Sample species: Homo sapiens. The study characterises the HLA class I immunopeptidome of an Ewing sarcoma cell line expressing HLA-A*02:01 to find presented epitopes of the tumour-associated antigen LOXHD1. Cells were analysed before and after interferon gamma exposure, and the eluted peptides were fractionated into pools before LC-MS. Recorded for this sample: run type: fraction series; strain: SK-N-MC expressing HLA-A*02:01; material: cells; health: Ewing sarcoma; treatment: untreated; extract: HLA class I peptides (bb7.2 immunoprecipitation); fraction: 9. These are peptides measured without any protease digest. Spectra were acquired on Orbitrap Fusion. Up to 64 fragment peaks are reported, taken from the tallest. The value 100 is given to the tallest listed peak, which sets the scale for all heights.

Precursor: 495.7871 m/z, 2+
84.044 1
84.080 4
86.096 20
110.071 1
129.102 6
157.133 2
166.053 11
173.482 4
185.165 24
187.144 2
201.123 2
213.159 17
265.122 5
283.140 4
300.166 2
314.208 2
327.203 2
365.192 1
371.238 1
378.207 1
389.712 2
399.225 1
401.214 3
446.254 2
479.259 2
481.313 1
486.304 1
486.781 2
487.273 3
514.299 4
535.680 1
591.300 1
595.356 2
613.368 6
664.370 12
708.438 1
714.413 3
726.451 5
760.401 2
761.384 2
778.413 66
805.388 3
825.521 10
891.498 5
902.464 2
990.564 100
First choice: VLNGKTIVM(+15.99) (99%)
Backbone bonds with an ion: 6 of 8
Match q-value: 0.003
Precursor neutral mass: 989.560 Da
Identified fragments:
mz,ion
84.080,immonium K-NH3
86.096,immonium L/I
166.053,y1+
185.165,a2+
201.123,y2-CH4SO+
213.159,b2+
265.122,y2+
300.166,internal NGK
314.208,y3-CH4SO+
327.203,b3+
378.207,y3+
389.712,y7++
401.214,internal NGKT
446.254,y8++
486.781,p-H2O++
487.273,p-NH3++
595.356,b6-H2O+
613.368,b6+
664.370,y6+
708.438,b7-H2O+
714.413,y7-CH4SO+
726.451,b7+
760.401,y7-H2O+
761.384,y7-NH3+
778.413,y7+
825.521,b8+
891.498,y8+
990.564,p+